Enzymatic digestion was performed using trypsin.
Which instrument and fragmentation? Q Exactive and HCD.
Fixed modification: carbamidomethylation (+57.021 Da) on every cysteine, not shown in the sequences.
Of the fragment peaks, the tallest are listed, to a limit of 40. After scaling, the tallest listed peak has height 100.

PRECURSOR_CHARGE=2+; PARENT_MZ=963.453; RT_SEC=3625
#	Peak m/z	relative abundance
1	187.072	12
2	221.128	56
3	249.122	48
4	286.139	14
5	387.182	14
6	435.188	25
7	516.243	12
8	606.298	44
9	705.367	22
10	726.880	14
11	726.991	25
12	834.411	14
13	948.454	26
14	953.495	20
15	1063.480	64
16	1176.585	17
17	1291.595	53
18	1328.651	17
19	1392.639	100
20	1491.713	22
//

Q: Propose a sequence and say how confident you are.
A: TFGEVTDLDNEVNGM[Oxidation]LR (near certain)

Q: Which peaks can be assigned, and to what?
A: 187.072 GE internal, 221.128 a2, 249.122 b2, 286.139 GEV internal, 435.188 b4, 516.243 b5-H2O, 606.298 y5, 705.367 y6, 834.411 y7, 948.454 y8, 1063.480 y9, 1176.585 y10, 1291.595 y11, 1392.639 y12, 1491.713 y13

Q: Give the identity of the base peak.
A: The ion at m/z 1392.639 is y12, corresponding to the last 12 residues (TDLDNEVNGMLR), charge 1+.

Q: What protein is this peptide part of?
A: Laminin subunit gamma-1 (Lamc1, P02468), residues 1448 to 1464.